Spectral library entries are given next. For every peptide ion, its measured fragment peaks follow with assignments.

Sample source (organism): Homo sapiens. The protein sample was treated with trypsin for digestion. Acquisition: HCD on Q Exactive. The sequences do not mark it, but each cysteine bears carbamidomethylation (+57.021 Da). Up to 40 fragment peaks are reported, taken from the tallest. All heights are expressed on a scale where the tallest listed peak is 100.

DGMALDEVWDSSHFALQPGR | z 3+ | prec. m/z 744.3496
110.07	36	imm(H)
120.08	65	imm(F)
129.10	56	?
136.08	43	?
159.09	42	imm(W)
175.12	41	y1
183.15	25	?
187.15	50	?
227.29	28	?
298.12	34	?
304.10	100	b3
326.12	33	?
329.20	91	y3
375.14	62	b4
607.80	31	y11^2+
641.38	56	y6
700.85	66	y12^2+
750.38	45	y13^2+
788.42	71	?
789.45	25	?
806.40	52	y14-17^2+
814.90	32	y14^2+
872.41	74	y15^2+
873.43	31	?
925.51	31	y8
928.96	41	y16^2+
929.46	65	y16^2+ isotope
935.47	42	?
951.52	39	?
964.48	39	y17^2+
1000.55	63	?
1008.54	35	?
1009.04	69	?
1012.54	28	y9
1048.56	40	?
1099.58	60	y10
1100.57	31	?
1160.64	40	?
1214.59	69	y11
1400.67	65	y12
Probability: 0.99

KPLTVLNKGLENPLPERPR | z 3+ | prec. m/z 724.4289
110.07	21	?
112.08	7	?
120.08	13	?
129.10	29	?
136.08	22	?
159.09	8	?
175.12	17	y1
211.15	9	int(PL)
226.16	12	b2
267.90	7	?
294.19	9	?
321.23	14	b3-18
554.38	9	?
626.94	7	?
637.36	11	?
639.36	8	y11^2+
654.37	25	y5
675.74	9	?
681.73	55	y18^3+
691.82	10	?
692.33	16	?
703.40	17	y12^2+
710.42	11	?
713.09	12	?
715.35	13	?
715.81	10	?
718.44	22	precursor-18^3+
718.76	34	precursor-17^3+
760.44	25	?
766.49	9	b7
804.43	10	?
816.96	28	y14^2+
866.50	31	y15^2+
917.03	58	y16^2+
973.57	36	y17^2+
1013.58	22	y18-17^2+
1014.10	14	?
1022.10	100	y18^2+
2001.91	10	?
2151.85	9	?
Probability: 0.99